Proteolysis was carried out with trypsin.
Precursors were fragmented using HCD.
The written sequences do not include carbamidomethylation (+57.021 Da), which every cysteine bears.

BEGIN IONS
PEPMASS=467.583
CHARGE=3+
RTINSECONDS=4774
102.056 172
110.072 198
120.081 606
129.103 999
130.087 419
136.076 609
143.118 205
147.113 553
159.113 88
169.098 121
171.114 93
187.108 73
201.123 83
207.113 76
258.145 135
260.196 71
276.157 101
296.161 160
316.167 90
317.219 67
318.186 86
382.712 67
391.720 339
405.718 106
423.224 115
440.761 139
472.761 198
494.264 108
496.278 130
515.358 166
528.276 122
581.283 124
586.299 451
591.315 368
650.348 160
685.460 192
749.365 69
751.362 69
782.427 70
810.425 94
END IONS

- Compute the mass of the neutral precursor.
  Neutral mass = 3 × (m/z − 1.00728) = 1399.727 Da.

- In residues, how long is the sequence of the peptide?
  The peptide is 11 residues long.

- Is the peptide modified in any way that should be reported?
  No reportable modification.

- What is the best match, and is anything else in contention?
  1) TKNRYFPAFEK - 0.99

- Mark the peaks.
  102.056 E immonium
120.081 F immonium
129.103 y1-H2O
130.087 y1-NH3
136.076 Y immonium
147.113 y1
169.098 int. PA
258.145 y2-H2O
276.157 y2
296.161 y5(2+)
316.167 int. FPA
405.718 b6(2+)
423.224 y3
494.264 y4
581.283 int. NRYF
586.299 y9(2+)
591.315 y5
650.348 y10(2+)
782.427 a6
810.425 b6

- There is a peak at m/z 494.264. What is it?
  m/z 494.264 is labelled y4, which refers to the last 4 residues (AFEK), charge 1+.

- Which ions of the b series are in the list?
  b6.